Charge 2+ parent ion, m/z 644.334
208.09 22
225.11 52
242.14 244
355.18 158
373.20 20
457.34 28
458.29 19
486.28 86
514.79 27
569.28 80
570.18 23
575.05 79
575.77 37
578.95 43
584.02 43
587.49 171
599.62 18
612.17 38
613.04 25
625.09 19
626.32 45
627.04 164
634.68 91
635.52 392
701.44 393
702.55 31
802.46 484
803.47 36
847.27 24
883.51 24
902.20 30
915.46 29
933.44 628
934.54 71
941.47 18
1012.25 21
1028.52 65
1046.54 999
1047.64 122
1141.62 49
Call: IQIMTPEQAEK, 0.99
PTMs: none | Elemental formula: C55H94N14O19S | Calculated mass: 1286.6540 Da | Intensity explained: 85% | Bonds covered: 6 of 10 | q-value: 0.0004 | Residues the ladder does not order: I1-Q2, P6-Q8, A9-E10
Identified fragments:
208.09 22 ?
225.11 52 b2-NH3
242.14 244 b2
355.18 158 b3
373.20 20 ?
457.34 28 y4-H2O
458.29 19 ?
486.28 86 b4
514.79 27 y9-H2O++
569.28 80 b5-H2O
570.18 23 b5-H2O isotope
575.05 79 ?
575.77 37 ?
578.95 43 y10-H2O++
584.02 43 ?
587.49 171 b5
599.62 18 ?
612.17 38 ?
613.04 25 ?
625.09 19 ?
626.32 45 ?
627.04 164 ?
634.68 91 ?
635.52 392 parent-H2O++
701.44 393 y6
702.55 31 y6 isotope
802.46 484 y7
803.47 36 y7 isotope
847.27 24 ?
883.51 24 ?
902.20 30 ?
915.46 29 y8-H2O
933.44 628 y8
934.54 71 y8 isotope
941.47 18 b8
1012.25 21 ?
1028.52 65 y9-H2O
1046.54 999 y9
1047.64 122 y9 isotope
1141.62 49 b10

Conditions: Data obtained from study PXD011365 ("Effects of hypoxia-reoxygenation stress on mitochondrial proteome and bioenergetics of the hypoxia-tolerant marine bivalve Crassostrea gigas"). Species of origin: Magallana gigas. Experimental condition: material: gill mitochondria. Enzyme used for proteolysis: trypsin. Fragmentation | CID. MS2 resolution: low (0.5 m/z tolerance).